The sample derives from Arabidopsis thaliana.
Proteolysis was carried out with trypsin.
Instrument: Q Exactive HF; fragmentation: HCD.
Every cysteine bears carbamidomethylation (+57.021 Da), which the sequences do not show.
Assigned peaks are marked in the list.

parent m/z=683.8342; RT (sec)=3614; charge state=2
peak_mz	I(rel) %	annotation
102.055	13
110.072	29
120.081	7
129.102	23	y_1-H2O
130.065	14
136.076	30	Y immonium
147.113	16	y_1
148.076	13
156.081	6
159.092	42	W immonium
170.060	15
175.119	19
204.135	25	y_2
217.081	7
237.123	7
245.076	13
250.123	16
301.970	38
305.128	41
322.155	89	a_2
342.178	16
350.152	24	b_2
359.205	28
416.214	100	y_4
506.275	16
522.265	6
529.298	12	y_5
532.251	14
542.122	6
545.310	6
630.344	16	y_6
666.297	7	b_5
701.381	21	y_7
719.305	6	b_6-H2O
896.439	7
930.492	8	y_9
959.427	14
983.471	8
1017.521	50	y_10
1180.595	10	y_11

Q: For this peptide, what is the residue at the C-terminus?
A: Lysine, written K.

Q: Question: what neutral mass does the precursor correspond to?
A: 1365.654 Da = 2 × (m/z − 1.00728).

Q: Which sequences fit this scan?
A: WYSTQATLPDGK (confidence 99%)

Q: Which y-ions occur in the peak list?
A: y1, y2, y4, y5, y6, y7, y9, y10 and y11.

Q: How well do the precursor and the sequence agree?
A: Taking 683.8355 as the calculated m/z, the error equals -1.9 ppm.

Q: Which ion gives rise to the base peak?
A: For m/z 416.214, the assignment is y_4: the last 4 residues (PDGK), charge 1+.